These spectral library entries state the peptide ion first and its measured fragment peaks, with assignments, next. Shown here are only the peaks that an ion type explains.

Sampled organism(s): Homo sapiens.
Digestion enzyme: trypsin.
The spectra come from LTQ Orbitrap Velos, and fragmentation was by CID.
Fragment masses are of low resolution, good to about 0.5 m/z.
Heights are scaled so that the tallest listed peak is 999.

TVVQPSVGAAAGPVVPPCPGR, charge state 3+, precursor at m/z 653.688
mz = 300.09 y = 39 id = b3
mz = 313.58 y = 218 id = y6^2
mz = 329.12 y = 38 id = y3
mz = 428.21 y = 80 id = b4
mz = 455.74 y = 46 id = b10^2
mz = 461.17 y = 356 id = y9^2
mz = 489.68 y = 60 id = y10^2
mz = 491.21 y = 44 id = b11^2
mz = 519.75 y = 87 id = b12^2
mz = 529.18 y = 64 id = y5
mz = 560.76 y = 35 id = y12^2
mz = 617.79 y = 185 id = b14^2
mz = 624.78 y = 50 id = y14^2
mz = 626.25 y = 999 id = y6
mz = 667.30 y = 497 id = b15^2
mz = 711.33 y = 69 id = b7
mz = 725.30 y = 83 id = y7
mz = 766.41 y = 63 id = y17^2
mz = 910.45 y = 39 id = b10
mz = 921.47 y = 127 id = y9
mz = 922.42 y = 43 id = y9+i
mz = 978.45 y = 41 id = y10
mz = 981.43 y = 62 id = b11
mz = 982.50 y = 49 id = b11+i
mz = 1038.49 y = 146 id = b12
mz = 1039.51 y = 44 id = b12+i
mz = 1333.66 y = 90 id = b15
mz = 1334.65 y = 54 id = b15+i
Confidence: confident